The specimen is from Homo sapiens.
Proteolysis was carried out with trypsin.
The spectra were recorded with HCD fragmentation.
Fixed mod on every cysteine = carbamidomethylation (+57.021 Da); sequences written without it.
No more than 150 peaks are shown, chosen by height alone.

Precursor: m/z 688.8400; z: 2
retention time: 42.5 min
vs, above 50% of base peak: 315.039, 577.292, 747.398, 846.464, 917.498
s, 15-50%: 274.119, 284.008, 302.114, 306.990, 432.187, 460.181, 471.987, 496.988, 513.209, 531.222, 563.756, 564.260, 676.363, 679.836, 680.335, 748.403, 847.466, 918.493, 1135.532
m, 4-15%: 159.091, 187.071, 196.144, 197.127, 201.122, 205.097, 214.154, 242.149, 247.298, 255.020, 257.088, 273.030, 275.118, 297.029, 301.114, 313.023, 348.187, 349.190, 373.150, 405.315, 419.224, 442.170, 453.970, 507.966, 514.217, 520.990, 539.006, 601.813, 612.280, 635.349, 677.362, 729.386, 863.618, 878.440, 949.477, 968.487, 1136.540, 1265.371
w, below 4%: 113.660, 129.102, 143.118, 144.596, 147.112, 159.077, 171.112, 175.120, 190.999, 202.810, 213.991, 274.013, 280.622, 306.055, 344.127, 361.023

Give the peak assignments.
{"147.112": "y1 +K", "348.187": "y3 +NS", "419.224": "y4 +A", "577.292": "y6 +SA", "676.363": "y7 +V", "747.398": "y8 +A", "846.464": "y9 +V", "917.498": "y10 +A", "159.077": "b2 +TG", "460.181": "b4 +N[Deamidated]W", "531.222": "b5 +A", "129.102": "y1-H2O", "729.386": "y8-H2O", "442.170": "b4-H2O", "513.209": "b5-H2O", "612.280": "b6-H2O", "432.187": "a4", "679.836": "precursor-H2O++", "680.335": "precursor-NH3++", "143.118": "AV-CO internal", "171.112": "AV internal", "242.149": "AVA internal", "274.119": "N[Deamidated]W-CO internal", "302.114": "N[Deamidated]W internal", "373.150": "N[Deamidated]WA internal", "159.091": "immonium W", "514.217": "b5-H2O M+1", "677.362": "y7 M+1", "748.403": "y8 M+1", "847.466": "y9 M+1", "918.493": "y10 M+1"}

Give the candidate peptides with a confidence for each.
TGN[Deamidated]WAVAVSAANSK (99%)

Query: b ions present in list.
b2, b4 and b5.

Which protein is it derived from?
Interleukin-12 receptor subunit beta-2 (IL12RB2, Q99665), residues 390 to 403.